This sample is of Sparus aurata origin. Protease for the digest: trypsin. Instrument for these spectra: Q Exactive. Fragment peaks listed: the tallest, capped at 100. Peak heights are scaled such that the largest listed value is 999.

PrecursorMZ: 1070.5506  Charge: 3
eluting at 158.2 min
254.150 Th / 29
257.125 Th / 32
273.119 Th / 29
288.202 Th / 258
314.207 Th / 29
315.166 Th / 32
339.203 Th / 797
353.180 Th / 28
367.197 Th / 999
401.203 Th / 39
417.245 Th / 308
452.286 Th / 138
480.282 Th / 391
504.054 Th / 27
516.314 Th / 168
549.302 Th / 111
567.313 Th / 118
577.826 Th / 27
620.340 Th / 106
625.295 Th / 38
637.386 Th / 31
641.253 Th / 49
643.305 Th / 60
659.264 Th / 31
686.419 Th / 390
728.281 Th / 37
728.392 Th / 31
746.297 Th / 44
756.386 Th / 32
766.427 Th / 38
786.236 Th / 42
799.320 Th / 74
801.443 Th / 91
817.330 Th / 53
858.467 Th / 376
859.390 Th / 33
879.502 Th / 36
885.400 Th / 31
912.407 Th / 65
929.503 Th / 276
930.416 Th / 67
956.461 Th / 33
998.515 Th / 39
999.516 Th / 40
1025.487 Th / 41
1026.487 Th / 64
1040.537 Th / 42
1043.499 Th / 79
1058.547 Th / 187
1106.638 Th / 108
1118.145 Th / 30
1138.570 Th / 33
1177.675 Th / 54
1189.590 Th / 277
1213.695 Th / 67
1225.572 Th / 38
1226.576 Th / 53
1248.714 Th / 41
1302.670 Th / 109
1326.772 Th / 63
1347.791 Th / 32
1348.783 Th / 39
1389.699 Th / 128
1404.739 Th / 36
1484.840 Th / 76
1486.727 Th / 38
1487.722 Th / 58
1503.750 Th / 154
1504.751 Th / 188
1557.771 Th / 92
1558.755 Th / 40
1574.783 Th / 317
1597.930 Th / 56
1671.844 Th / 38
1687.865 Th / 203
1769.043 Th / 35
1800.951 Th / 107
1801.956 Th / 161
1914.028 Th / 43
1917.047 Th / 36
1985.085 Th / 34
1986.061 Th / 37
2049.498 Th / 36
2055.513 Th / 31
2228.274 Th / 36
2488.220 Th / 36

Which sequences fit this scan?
{"(pyro)-QAAIISAEGDSQAALLIANSLMEAGDGLVELR": 0.99}

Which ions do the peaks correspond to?
| m/z | ion |
|---|---|
| 367.197 | b4 |
| 339.203 | a4 |
| 480.282 | b5 |
| 686.419 | y6 |
| 858.467 | y8 |
| 1574.783 | y15 |
| 417.245 | y3 |
| 1189.590 | y11 |
| 929.503 | y9 |
| 288.202 | y2 |
| 1687.865 | y16 |
| 1504.751 | b16-H2O |
| 1058.547 | y10 |
| 516.314 | y4 |
| 1801.956 | y17 iso1 |
| 1503.750 | y14 |
| 452.286 | a5 |
| 1389.699 | y13 |
| 567.313 | b6 |
| 549.302 | b6-H2O |
| 1302.670 | y12 |
| 1800.951 | y17 |
| 620.340 | b7-H2O |
| 1557.771 | y15-NH3 |
| 801.443 | y7 |
| 1487.722 | y14-NH3 iso1 |
| 1226.576 | b13 iso1 |
| 1914.028 | y18 |
| 1040.537 | y10-H2O |
| 401.203 | int. ISAE |
| 1486.727 | y14-NH3 |
| 1225.572 | b13 |
| 1985.085 | y19 |
| 315.166 | int. NSL |
| 314.207 | int. IIS |
| 273.119 | int. ANS |

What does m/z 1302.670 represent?
m/z 1302.670 corresponds to y12, i.e. the last 12 residues (LMEAGDGLVELR), charge 1+.

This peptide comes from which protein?
Prohibitin (PHB1, A0A671W5R5), residues 207 to 238.

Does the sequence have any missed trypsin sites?
No site was missed.